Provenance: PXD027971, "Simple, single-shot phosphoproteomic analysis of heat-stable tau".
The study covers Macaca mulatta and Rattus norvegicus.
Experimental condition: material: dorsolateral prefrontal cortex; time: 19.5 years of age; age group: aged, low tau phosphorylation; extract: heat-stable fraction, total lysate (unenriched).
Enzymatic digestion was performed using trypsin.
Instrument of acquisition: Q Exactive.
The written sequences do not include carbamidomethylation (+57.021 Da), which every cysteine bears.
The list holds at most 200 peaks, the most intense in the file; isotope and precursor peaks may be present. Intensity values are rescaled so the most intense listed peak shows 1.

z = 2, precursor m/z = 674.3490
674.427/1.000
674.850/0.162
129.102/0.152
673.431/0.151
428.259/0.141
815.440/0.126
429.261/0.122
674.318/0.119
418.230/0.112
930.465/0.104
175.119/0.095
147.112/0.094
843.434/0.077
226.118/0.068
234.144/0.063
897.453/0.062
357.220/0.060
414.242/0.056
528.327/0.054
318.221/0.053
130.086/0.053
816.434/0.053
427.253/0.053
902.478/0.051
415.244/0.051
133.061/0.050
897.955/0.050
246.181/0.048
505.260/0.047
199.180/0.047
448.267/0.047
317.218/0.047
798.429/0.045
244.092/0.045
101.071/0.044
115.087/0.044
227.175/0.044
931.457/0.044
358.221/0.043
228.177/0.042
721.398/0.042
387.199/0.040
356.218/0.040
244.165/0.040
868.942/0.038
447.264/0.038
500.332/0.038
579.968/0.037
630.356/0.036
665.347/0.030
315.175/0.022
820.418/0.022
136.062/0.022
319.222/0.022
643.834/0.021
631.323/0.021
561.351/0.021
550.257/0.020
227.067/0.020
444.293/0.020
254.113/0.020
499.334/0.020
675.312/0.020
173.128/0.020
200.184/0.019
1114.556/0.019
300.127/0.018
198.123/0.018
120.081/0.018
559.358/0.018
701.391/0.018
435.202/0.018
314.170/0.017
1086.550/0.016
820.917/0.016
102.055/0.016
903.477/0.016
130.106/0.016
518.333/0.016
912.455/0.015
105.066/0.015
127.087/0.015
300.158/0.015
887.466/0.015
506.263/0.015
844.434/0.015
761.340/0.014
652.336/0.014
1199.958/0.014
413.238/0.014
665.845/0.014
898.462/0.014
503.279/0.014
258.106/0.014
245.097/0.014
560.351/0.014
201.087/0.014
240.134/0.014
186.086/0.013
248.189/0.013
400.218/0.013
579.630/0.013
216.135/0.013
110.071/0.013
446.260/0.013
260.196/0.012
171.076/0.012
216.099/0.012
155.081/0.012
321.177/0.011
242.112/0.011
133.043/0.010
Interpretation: TERYPPVSPSSK
Match confidence: secure
Mods: none; Molecular formula: C59H94N16O20; Calculated mass: 1346.6830 Da; Measured neutral mass: 1346.683 Da
Peak assignments: 129.102 y1-H2O; 815.440 a7; 418.230 y4; 930.465 b8; 147.112 y1; 843.434 b7; 234.144 y2; 130.086 y1-NH3; 505.260 y5; 798.429 y8; 387.199 b3; 665.347 precursor-H2O++; 550.257 b4; 1114.556 b10; 701.391 y7; 1086.550 a10; 102.055 imm. E; 130.106 y1-H2O 13C; 912.455 b8-H2O; 506.263 y5 13C; 844.434 b7 13C; 665.845 precursor-H2O++ 13C; 400.218 y4-H2O; 216.135 y2-H2O; 321.177 y3